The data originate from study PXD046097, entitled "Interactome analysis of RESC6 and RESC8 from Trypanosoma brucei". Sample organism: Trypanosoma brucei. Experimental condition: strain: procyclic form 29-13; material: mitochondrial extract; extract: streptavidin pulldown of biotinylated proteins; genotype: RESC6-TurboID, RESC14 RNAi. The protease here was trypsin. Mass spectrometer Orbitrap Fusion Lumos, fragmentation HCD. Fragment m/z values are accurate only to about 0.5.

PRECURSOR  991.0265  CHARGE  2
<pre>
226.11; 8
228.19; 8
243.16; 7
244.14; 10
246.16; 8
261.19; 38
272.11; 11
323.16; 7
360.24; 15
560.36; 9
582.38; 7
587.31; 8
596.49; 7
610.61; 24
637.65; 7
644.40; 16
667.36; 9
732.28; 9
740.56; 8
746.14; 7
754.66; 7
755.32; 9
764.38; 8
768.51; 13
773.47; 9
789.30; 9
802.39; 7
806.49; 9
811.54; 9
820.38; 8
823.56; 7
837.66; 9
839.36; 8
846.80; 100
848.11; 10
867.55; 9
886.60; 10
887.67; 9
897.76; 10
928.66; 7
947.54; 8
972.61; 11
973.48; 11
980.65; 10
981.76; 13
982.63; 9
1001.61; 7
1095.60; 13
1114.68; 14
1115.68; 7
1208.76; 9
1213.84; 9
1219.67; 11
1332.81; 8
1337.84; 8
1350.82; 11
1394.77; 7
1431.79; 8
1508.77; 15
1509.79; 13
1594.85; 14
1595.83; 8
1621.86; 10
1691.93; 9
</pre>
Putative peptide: TSTPPFHVLDLEGNIVNK
Probability: 99%
Mods: none
Chemical formula: C89H141N23O28
Mass error: +3.4 ppm
Share of listed intensity explained: 61%
Bonds covered: 13 of 17
Order not shown by the fragments: T1-T3, P5-F6, N17-K18
Matched peaks:
m/z 243.16: y2-H2O+
m/z 244.14: y2-NH3+
m/z 261.19: y2+
m/z 272.11: b3-H2O+
m/z 360.24: y3+
m/z 587.31: y5+
m/z 644.40: y6+
m/z 740.56: y13-H2O++ or a7+
m/z 768.51: b7+
m/z 773.47: y7+
m/z 811.54: b15++
m/z 837.66: y15-H2O++
m/z 839.36: a8+
m/z 846.80: y15++
m/z 867.55: b8+
m/z 886.60: y8+
m/z 980.65: b9+
m/z 1001.61: y9+
m/z 1095.60: b10+
m/z 1114.68: y10+
m/z 1115.68: y10+ 13C
m/z 1208.76: b11+
m/z 1213.84: y11+
m/z 1332.81: y12-H2O+
m/z 1337.84: b12+
m/z 1350.82: y12+
m/z 1394.77: b13+
m/z 1508.77: b14+
m/z 1509.79: b14+ 13C
m/z 1594.85: y14+
m/z 1595.83: y14+ 13C
m/z 1621.86: b15+
m/z 1691.93: y15+